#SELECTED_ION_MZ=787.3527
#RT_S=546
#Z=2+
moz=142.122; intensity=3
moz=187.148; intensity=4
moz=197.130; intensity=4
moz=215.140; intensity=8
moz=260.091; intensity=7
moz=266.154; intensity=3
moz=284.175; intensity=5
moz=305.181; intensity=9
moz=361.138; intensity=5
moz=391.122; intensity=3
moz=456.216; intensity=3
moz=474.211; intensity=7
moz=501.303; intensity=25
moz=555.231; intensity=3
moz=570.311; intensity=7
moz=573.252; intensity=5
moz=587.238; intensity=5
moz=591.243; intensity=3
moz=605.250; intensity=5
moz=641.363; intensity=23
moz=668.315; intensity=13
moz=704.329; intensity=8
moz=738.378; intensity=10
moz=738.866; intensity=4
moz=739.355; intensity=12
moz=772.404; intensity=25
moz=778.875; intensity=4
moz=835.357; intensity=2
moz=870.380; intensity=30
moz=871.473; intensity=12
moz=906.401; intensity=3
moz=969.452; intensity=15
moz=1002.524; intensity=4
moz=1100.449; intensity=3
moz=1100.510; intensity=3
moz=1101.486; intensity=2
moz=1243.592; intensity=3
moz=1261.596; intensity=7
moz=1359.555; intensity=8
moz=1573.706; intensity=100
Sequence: ITSGDMVMAS(+79.97)PVSAK
Confidence: 0.99
Modifications: phosphorylation on S10
Calculated monoisotopic mass: 1572.6929 Da
Bond coverage: 8 of 14
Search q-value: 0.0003
Observed mass: 1572.691 Da
Residues whose order the peaks leave open: I1-T2, S3-D5, P11-V12, S13-K15
Marked peaks: 197.130 (b2-H2O); 215.140 (b2); 305.181 (y3); 361.138 (int TSGD); 456.216 (b5-H2O); 474.211 (b5); 501.303 (y5); 587.238 (b6-H2O); 605.250 (b6); 641.363 (y7-H3PO4); 668.315 (y6); 704.329 (b7); 738.378 (parent-H3PO4 2+); 772.404 (y8-H3PO4); 835.357 (b8); 870.380 (y8); 871.473 (y9-H3PO4); 906.401 (b9); 969.452 (y9); 1002.524 (y10-H3PO4); 1261.596 (y13-H3PO4); 1359.555 (y13); 1573.706 (parent)

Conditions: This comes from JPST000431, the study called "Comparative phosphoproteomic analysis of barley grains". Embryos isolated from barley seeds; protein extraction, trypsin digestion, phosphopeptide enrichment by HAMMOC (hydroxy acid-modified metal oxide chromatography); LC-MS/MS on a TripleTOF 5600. The sample: organism: Hordeum vulgare; material: seed embryo; extract: phosphopeptide enrichment (HAMMOC). Proteins were digested with trypsin. The instrument in this experiment was TripleTOF 5600.